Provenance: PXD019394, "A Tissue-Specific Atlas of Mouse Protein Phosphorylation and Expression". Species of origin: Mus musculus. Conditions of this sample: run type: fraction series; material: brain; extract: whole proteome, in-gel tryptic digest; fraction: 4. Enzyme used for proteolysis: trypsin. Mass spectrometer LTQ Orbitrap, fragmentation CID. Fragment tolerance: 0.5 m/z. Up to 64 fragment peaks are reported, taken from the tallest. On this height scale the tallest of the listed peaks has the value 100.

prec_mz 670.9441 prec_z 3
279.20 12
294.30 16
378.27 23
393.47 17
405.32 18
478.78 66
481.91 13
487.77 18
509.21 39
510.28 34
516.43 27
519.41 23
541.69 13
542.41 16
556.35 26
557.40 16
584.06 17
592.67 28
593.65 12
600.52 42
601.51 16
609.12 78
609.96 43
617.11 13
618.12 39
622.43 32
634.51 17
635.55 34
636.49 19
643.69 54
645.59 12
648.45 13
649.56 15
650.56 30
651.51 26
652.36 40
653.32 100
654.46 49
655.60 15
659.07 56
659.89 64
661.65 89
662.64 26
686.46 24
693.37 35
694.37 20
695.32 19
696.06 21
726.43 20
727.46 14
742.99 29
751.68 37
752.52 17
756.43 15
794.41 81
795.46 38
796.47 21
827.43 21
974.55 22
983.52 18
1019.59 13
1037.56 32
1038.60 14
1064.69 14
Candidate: HLDAC[Carbamidomethyl]ETM[Oxidation]GN[Deamidated]ATAIC[Carbamidomethyl]SDK (confidence 0.80)
Ion assignments: 487.77 is b8^2, 509.21 is y4, 516.43 is b9^2, 519.41 is y10^2, 609.12 is b11^2, 622.43 is y5, 643.69 is y12^2, 659.89 is b12^2, 686.46 is b13-18^2, 693.37 is y6, 694.37 is y6 13C, 726.43 is b6, 742.99 is b14-18^2, 751.68 is b14^2, 794.41 is y7, 795.46 is y7 13C, 827.43 is b7, 974.55 is b8, 1037.56 is y10, 1038.60 is y10 13C